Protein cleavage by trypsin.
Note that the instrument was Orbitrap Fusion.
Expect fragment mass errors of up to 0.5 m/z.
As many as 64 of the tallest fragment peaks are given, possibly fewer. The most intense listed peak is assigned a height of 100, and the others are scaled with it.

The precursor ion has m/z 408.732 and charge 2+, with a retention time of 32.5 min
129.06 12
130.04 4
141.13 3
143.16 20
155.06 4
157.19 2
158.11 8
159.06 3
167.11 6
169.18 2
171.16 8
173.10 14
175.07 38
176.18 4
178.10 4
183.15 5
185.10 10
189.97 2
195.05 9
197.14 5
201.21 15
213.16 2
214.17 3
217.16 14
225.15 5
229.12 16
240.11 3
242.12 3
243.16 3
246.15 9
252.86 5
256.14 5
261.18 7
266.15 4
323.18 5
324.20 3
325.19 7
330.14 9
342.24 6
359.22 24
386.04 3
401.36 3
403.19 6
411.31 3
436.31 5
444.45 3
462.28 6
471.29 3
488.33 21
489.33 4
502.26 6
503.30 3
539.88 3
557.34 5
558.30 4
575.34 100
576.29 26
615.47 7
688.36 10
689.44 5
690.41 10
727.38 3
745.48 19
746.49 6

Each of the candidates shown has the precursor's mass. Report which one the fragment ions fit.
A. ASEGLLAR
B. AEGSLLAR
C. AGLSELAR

C - AGLSELAR. Matching b and y ions: 6 for A, 5 for B and 9 for C.

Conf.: 99%
Matched peaks:
175.07	y1 +R
246.15	y2 +A
359.22	y3 +L
488.33	y4 +E
575.34	y5 +S
688.36	y6 +L
745.48	y7 +G
129.06	b2 +AG
242.12	b3 +L
158.11	y1-NH3
229.12	y2-NH3
342.24	y3-NH3
471.29	y4-NH3
557.34	y5-H2O
727.38	y7-H2O
214.17	a3
489.33	y4 iso1
576.29	y5 iso1
689.44	y6 iso1
746.49	y7 iso1